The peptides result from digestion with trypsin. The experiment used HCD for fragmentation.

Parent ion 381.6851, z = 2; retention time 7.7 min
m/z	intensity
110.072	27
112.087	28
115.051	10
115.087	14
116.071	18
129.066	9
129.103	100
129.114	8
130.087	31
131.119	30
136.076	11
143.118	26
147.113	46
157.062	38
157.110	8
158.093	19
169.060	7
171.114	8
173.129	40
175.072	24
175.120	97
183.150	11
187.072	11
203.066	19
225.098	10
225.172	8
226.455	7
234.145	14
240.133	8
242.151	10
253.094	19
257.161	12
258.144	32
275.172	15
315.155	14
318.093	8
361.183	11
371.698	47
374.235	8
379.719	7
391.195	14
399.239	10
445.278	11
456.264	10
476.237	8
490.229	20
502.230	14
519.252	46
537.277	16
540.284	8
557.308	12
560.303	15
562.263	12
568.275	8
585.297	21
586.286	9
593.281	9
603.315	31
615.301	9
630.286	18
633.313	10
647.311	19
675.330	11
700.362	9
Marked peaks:
| m/z | ion |
|---|---|
| 129.103 | y1-H2O |
| 130.087 | y1-NH3 |
| 147.113 | y1 |
| 175.072 | a2 |
| 203.066 | b2 |
| 257.161 | y2-H2O |
| 258.144 | y2-NH3 |
| 275.172 | y2 |
| 318.093 | b3 |
| 374.235 | y3 |
| 445.278 | y4 |
| 560.303 | y5 |
| 675.330 | y6 |
Call: SDDAVQK
Probability correct: 99%
Elemental formula: C30H51N9O14; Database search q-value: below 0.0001